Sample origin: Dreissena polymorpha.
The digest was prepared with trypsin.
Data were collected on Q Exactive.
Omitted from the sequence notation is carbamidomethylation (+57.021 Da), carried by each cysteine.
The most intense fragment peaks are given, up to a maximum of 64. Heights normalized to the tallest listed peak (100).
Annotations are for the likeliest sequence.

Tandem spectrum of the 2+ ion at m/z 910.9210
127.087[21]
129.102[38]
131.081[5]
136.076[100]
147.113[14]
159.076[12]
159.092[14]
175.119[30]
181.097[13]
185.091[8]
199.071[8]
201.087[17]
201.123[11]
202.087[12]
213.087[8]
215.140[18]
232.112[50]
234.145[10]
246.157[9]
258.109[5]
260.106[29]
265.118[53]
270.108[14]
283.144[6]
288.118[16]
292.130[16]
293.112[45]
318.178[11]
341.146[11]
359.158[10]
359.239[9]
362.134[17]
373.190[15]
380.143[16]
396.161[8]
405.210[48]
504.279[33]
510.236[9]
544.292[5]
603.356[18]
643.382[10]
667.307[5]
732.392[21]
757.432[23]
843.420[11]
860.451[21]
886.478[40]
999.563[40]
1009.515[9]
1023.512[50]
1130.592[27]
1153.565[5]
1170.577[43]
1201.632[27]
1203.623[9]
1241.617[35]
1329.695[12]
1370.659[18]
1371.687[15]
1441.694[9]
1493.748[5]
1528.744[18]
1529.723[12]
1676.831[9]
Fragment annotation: 136.076: imm Y; 265.118: a2; 1023.512: y9; 405.210: y4; 293.112: b2; 1170.577: y10; 129.102: y1-H2O; 1241.617: y11; 504.279: y5; 860.451: y8; 732.392: y7; 1370.659: y12; 603.356: y6; 1528.744: y14; 201.087: internal AE; 362.134: b3-H2O; 380.143: b3; 292.130: internal YQ; 288.118: internal ESA; 147.113: y1; 270.108: internal ESA-H2O; 159.076: internal SA; 318.178: y3; 843.420: y8-NH3; 359.158: internal SAEA; 510.236: internal AFYQ; 1441.694: y13; 258.109: internal QE; 1153.565: y10-NH3; 131.081: internal SA-CO
Shortlist:
1. YESAEAFYQEVVSGNK - 0.99
Calculated mass: 1819.8265 Da
Protein's organism: Dreissena polymorpha
Residues the ladder does not order: Y1-E2, G14-N15